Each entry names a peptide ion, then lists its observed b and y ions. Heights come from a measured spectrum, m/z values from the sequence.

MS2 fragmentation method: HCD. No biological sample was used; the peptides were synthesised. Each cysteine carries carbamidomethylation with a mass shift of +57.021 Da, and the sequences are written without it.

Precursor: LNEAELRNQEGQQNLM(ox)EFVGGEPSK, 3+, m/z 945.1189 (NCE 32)
147.113	90	y1
228.134	361	b2
234.145	134	y2
331.198	999	y3
357.177	173	b3
428.214	61	b4
460.240	59	y4
517.262	123	y5
534.775	11	b9 2+
557.257	60	b5
574.283	667	y6
599.297	30	b10 2+
605.295	17	y11 2+
627.807	20	b11 2+
670.341	22	b6
673.352	283	y7
691.837	43	b12 2+
726.345	12	y13 2+
755.866	67	b13 2+
812.887	44	b14 2+
820.420	222	y8
826.442	116	b7
869.429	70	b15 2+
940.485	70	b8
949.463	245	y9
1007.468	14	b17 2+
1068.543	120	b9
1082.508	30	y19 2+
1096.498	178	y10
1130.537	12	b19 2+
1139.050	20	y20 2+
1197.586	191	b10
1203.571	28	y21 2+
1209.582	75	y11
1239.090	27	y22 2+
1254.607	110	b11
1303.611	19	y23 2+
1323.625	82	y12
1382.666	137	b12
1451.683	22	y13
1510.724	48	b13
1624.767	35	b14

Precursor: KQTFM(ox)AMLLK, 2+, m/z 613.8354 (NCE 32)
147.113	999	y1
257.161	286	b2
260.197	658	y2
326.660	77	b5 2+
358.208	89	b3
362.178	157	b6 2+
373.281	302	y3
427.699	51	b7 2+
504.321	187	y4
505.277	19	b4
540.783	169	b9 2+
549.788	12	y9 2+
575.359	243	y5
652.312	56	b5
722.394	156	y6
723.349	377	b6
854.390	383	b7
869.462	260	y7
967.474	490	b8
970.510	847	y8
1080.558	202	b9
1098.569	369	y9

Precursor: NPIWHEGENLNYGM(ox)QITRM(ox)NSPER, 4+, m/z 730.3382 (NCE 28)
175.119	45	y1
212.103	90	b2
325.187	148	b3
389.188	33	b6 2+
401.214	48	y3
482.220	90	b8 2+
503.740	102	y8 2+
538.917	113	y13 3+
539.241	238	b9 2+
560.282	118	y9 2+
595.783	177	b10 2+
614.626	41	y15 3+
624.312	145	y10 2+
648.325	42	b5
652.805	126	b11 2+
697.829	232	y11 2+
726.340	999	y12 2+
734.336	57	b12 2+
777.368	56	b6
803.362	79	y20 3+
807.872	563	y13 2+
864.893	649	y14 2+
865.389	778	y21 3+
903.083	95	y22 3+
935.434	77	y23 3+
963.432	114	b8
1077.475	138	b9
1136.010	65	y19 2+
1190.559	68	b10
1304.602	38	b11

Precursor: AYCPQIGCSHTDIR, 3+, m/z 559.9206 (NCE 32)
175.119	141	y1
235.108	195	b2
288.203	999	y2
364.688	21	y6 2+
395.138	202	b3
403.230	40	y3
473.214	182	y8 2+
504.278	92	y4
529.756	143	y9 2+
593.785	80	y10 2+
641.337	70	y5
642.312	768	y11 2+
722.327	166	y12 2+
728.369	95	y6
888.399	65	y7
945.421	463	y8
1058.505	339	y9
1186.563	50	y10

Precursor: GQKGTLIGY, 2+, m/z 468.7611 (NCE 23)
182.081	427	y1
186.087	54	b2
239.103	999	y2
293.171	6	b6 2+
314.182	11	b3
349.713	16	b7 2+
352.187	115	y3
371.204	13	b4
378.224	17	b8 2+
465.271	16	y4
472.251	35	b5
585.336	275	b6
623.340	17	y6
698.420	785	b7
751.435	170	y7
755.441	278	b8

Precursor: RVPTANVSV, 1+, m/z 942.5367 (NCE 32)
256.177	640	b2
454.277	267	b4
525.314	247	b5
639.357	252	b6
687.367	999	y7
738.426	235	b7
786.436	224	y8
825.458	529	b8

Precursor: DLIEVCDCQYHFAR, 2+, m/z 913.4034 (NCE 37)
175.119	215	y1
229.118	999	b2
246.156	196	y2
342.202	470	b3
393.224	312	y3
471.245	216	b4
491.222	23	y7 2+
530.283	343	y4
548.735	8	y8 2+
570.313	35	b5
628.750	109	y9 2+
678.285	45	y10 2+
693.347	250	y5
742.806	21	y11 2+
821.405	130	y6
981.436	560	y7
1096.463	285	y8
1256.494	692	y9
1355.562	312	y10
1484.604	231	y11
1597.689	21	y12

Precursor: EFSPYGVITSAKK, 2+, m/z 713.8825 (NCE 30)
147.113	122	y1
275.208	74	y2
277.118	283	b2
346.245	51	y3
364.150	105	b3
433.277	102	y4
483.785	86	y9 2+
532.311	999	y10 2+
534.325	256	y5
575.827	606	y11 2+
647.409	401	y6
649.361	41	y12 2+
746.477	121	y7
780.356	27	b7
803.499	708	y8
966.562	359	y9
1063.615	972	y10
1150.647	367	y11

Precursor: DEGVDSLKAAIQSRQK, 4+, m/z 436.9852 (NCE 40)
147.113	999	y1
245.077	231	b2
275.171	117	y2
380.227	66	y6 2+
410.582	37	y11 3+
415.746	43	y7 2+
448.925	57	y12 3+
451.264	156	y8 2+
515.312	230	y9 2+
518.305	282	y4
571.854	48	y10 2+
615.370	49	y11 2+
646.363	434	y5
672.883	123	y12 2+
759.447	214	y6
830.484	251	y7
901.521	468	y8
1029.616	65	y9

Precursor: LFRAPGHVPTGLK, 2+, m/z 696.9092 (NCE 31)
147.113	331	y1
260.197	87	y2
317.218	101	y3
390.219	98	b7 2+
439.753	86	b8 2+
515.319	999	y5
567.314	83	b11 2+
614.387	56	y6
623.856	100	b12 2+
779.431	214	b7
878.500	874	b8
905.520	90	y9
1133.621	56	b11

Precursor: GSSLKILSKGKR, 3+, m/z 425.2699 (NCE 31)
145.061	261	b2
175.119	321	y1
180.621	43	y3 2+
232.093	44	b3
237.140	9	b5 2+
244.669	127	y4 2+
288.185	238	y5 2+
303.214	57	y2
344.727	168	y6 2+
345.177	65	b4
360.235	837	y3
401.269	335	y7 2+
465.316	904	y8 2+
473.272	51	b5
488.330	249	y4
521.858	546	y9 2+
550.345	52	b11 2+
565.374	999	y10 2+
575.362	566	y5
586.356	264	b6
608.890	55	y11 2+
688.446	363	y6
699.440	73	b7
786.472	36	b8
801.531	250	y7
929.625	43	y8

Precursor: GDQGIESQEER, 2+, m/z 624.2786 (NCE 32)
173.056	149	b2
175.119	98	y1
301.114	101	b3
304.162	117	y2
358.136	194	b4
433.204	81	y3
471.220	45	b5
538.254	36	y9 2+
561.263	95	y4
600.262	21	b6
648.295	452	y5
777.337	999	y6
890.421	215	y7
947.443	612	y8
1075.501	23	y9